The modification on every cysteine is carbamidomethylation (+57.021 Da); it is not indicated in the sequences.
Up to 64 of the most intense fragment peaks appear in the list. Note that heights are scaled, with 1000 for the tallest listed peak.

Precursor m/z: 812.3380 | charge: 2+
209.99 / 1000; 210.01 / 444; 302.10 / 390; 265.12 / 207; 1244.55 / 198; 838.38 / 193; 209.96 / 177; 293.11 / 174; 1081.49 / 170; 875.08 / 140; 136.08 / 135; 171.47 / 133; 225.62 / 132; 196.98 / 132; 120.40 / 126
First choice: YESYDQSGGNGYQR
ID confidence: very likely
PTMs: none; Elemental formula: C68H94N20O27; Precursor error: +1.1 ppm; Backbone bonds with an ion: 4 of 13; Residues whose order the peaks leave open: Y1-E2, D5-Q6, S7-R14
Explained peaks: 136.08 -> imm. Y; 265.12 -> a2; 293.11 -> b2; 838.38 -> y8; 1081.49 -> y10; 1244.55 -> y11

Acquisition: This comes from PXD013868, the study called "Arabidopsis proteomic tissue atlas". The sample material stems from Arabidopsis thaliana. Tissues homogenized, trypsin digested; full proteome fractionated by hydrophilic strong anion exchange (24 fractions), phosphopeptides IMAC-enriched and basic RP fractionated; native SEC (Superose 6, 80 fractions); DDA on Q Exactive HF. Sample details: strain: Columbia-0; genotype: wild type. Proteolytic enzyme: trypsin. Instrument and fragmentation method: Q Exactive HF, HCD.